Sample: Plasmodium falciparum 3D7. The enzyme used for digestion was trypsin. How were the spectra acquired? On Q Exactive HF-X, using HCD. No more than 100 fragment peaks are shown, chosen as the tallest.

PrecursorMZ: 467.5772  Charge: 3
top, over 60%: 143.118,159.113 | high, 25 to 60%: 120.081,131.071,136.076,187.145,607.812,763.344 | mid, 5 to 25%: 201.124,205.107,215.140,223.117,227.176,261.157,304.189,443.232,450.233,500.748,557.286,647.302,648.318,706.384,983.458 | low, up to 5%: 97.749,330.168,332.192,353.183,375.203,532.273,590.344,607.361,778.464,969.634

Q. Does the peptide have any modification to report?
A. Negative.

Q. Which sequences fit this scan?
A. SVTIDYDLYRR [0.99]

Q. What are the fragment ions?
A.
607.361 y4
304.189 y4²⁺
443.232 y6²⁺
500.748 y7²⁺
557.286 y8²⁺
607.812 y9²⁺
590.344 y4-NH3
353.183 y5-NH3²⁺
983.458 y7-NH3
159.113 a2
187.145 TI-CO internal
201.124 VT internal
215.140 TI internal
330.168 TID internal
136.076 Y immonium

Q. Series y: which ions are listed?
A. y4, y6, y7, y8 and y9.

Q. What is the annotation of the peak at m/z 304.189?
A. The peak at m/z 304.189 is assigned to y4²⁺, which represents the last 4 residues (LYRR), charge 2+.

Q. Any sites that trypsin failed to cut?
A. 1: after R10.

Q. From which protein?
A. Uncharacterized protein (PF3D7_1445700, Q8IL16), residues 213 to 223.